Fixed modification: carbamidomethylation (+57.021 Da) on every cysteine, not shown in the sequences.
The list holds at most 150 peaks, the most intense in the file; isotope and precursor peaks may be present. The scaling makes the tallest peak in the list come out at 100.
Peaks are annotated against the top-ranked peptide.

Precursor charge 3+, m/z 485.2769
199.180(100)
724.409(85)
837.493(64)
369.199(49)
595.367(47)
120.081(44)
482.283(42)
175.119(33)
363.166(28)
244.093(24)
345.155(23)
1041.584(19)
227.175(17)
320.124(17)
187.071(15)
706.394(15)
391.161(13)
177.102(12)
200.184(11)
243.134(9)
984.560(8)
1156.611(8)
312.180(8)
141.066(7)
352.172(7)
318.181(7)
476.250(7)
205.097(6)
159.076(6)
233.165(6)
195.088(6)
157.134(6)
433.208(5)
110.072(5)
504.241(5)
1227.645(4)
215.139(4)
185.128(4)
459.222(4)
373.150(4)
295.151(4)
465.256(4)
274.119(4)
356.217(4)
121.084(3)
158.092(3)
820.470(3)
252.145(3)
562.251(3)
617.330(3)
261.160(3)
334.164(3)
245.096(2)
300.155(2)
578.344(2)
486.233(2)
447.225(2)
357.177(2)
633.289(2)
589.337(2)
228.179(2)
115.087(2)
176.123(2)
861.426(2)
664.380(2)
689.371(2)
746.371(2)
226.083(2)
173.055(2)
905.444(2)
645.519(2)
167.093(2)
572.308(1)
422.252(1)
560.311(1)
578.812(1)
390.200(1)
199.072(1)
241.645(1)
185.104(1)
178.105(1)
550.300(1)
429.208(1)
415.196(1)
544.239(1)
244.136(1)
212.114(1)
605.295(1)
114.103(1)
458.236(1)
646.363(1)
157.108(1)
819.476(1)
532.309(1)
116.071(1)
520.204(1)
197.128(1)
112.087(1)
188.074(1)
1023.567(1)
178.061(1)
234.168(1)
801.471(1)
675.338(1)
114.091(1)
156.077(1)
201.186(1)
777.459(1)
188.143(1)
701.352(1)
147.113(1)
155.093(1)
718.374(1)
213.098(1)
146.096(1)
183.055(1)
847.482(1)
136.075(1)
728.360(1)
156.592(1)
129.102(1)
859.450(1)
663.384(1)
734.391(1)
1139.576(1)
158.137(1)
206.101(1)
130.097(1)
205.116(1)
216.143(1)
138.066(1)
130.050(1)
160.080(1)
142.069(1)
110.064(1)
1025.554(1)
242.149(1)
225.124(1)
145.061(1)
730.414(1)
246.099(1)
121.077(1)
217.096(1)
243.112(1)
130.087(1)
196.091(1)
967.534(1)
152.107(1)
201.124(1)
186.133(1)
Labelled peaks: 175.119 = y1, 312.180 = y2, 156.592 = y2^2, 369.199 = y3, 185.104 = y3^2, 482.283 = y4, 241.645 = y4^2, 595.367 = y5, 724.409 = y6, 837.493 = y7, 984.560 = y8, 1041.584 = y9, 1156.611 = y10, 578.812 = y10^2, 1227.645 = y11, 227.175 = b2, 617.330 = b6, 730.414 = b7, 859.450 = b8, 157.108 = y1-18, 158.092 = y1-17, 295.151 = y2-17, 352.172 = y3-17, 465.256 = y4-17, 578.344 = y5-17, 706.394 = y6-18, 819.476 = y7-18, 820.470 = y7-17, 967.534 = y8-17, 1023.567 = y9-18, 1139.576 = y10-17, 199.180 = a2, 589.337 = a6, 145.061 = internal-DG-28, 157.134 = internal-IA-28, 159.076 = internal-AD-28, 167.093 = internal-GH-28, 173.055 = internal-DG, 177.102 = internal-GF-28, 185.128 = internal-IA, 187.071 = internal-AD, 195.088 = internal-GH, 205.097 = internal-GF, 215.139 = internal-IE-28, 225.124 = internal-IE-18, 233.165 = internal-FI-28, 243.134 = internal-IE, 244.093 = internal-ADG, 261.160 = internal-FI, 300.155 = internal-IAD, 318.181 = internal-GFI, 320.124 = internal-DGF, 356.217 = internal-IEL, 357.177 = internal-IADG, 390.200 = internal-FIE, 391.161 = internal-ADGF, 433.208 = internal-DGFI, 447.225 = internal-GFIE, 110.072 = imm H, 112.087 = imm R-17, 120.081 = imm F, 121.084 = imm F isotope, 158.137 = internal-IA-28 isotope, 160.080 = internal-AD-28 isotope, 176.123 = y1 isotope, 178.105 = internal-GF-28 isotope, 186.133 = internal-IA isotope, 188.074 = internal-AD isotope, 196.091 = internal-GH isotope, 200.184 = a2 isotope, 201.186 = a2 2nd isotope, 206.101 = internal-GF isotope, 216.143 = internal-IE-28 isotope, 228.179 = b2 isotope, 234.168 = internal-FI-28 isotope, 242.149 = y4^2 isotope, 244.136 = internal-IE isotope, 245.096 = internal-ADG isotope, 246.099 = internal-ADG 2nd isotope
Top hit: LIADGFIELLGHR
Match probability: 0.99
Chemical formula: C67H108N18O18
Explained intensity: 84%
Bond coverage: 11 of 12

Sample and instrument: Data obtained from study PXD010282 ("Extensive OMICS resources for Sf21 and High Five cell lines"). Species listed for the study: Spodoptera frugiperda and Trichoplusia ni. Experimental condition: strain: Sf21; material: cells; extract: tryptic peptides, high pH reversed-phase prefractionated; method: MaxQuant Andromeda peak list, HCD FTMS. Cleaved with trypsin. Note that fragments of known charge are reported as if singly charged.